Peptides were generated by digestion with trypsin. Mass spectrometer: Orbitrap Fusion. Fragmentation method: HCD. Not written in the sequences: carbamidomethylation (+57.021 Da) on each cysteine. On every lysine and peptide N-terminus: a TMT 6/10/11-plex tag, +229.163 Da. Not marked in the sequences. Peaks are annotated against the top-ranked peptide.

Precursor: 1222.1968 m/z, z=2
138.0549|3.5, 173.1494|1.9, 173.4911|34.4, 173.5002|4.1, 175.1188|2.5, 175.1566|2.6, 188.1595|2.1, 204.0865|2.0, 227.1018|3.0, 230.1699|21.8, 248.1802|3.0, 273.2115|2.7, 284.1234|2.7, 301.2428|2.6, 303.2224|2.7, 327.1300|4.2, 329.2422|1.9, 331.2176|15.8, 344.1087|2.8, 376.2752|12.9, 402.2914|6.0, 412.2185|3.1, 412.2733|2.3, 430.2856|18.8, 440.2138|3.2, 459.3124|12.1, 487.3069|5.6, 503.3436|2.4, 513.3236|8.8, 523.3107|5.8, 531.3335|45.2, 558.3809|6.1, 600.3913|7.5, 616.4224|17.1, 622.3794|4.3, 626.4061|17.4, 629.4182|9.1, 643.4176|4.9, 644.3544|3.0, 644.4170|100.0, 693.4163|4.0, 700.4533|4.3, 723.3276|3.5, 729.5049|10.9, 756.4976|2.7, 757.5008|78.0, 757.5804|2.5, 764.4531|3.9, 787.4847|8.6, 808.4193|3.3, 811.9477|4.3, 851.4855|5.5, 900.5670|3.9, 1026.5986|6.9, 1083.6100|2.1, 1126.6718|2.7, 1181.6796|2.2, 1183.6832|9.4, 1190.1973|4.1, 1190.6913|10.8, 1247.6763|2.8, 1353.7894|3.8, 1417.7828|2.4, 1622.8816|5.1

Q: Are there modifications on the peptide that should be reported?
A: Yes. Modification list: oxidation on M19.

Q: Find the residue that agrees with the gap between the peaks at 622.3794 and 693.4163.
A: The distance between the peaks is 71.0369, which fits the residue mass of alanine (A), 71.0371.

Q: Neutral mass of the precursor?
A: 2442.379 Da, the result of (m/z minus 1.00728) times 2.

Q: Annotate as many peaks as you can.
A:
376.2752 → y1
523.3107 → y2
622.3794 → y3
693.4163 → y4
764.4531 → y5
851.4855 → y6
1247.6763 → y10
1417.7828 → y12
331.2176 → b1
430.2856 → b2
531.3335 → b3
644.4170 → b4
757.5008 → b5
1026.5986 → b8
459.3124 → y2-CH4SO
558.3809 → y3-CH4SO
629.4182 → y4-CH4SO
700.4533 → y5-CH4SO
787.4847 → y6-CH4SO
900.5670 → y7-CH4SO
1126.6718 → y9-CH4SO
1183.6832 → y10-CH4SO
1353.7894 → y12-CH4SO
412.2733 → b2-H2O
513.3236 → b3-H2O
626.4061 → b4-H2O
303.2224 → a1
402.2914 → a2
503.3436 → a3
616.4224 → a4
729.5049 → a5
1190.1973 → prec-CH4SO++
227.1018 → internal PE
284.1234 → internal GPE
327.1300 → internal PGDG
440.2138 → internal PGDGI
230.1699 → whole tag
1190.6913 → prec-CH4SO++ 13C

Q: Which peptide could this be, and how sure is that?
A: TVTLIPGDGIGPEISAAVM(ox)K
Probability: 0.99
Alternative assignments: none in contention

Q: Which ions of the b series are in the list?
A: b1, b2, b3, b4, b5 and b8.

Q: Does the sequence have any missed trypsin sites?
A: Zero.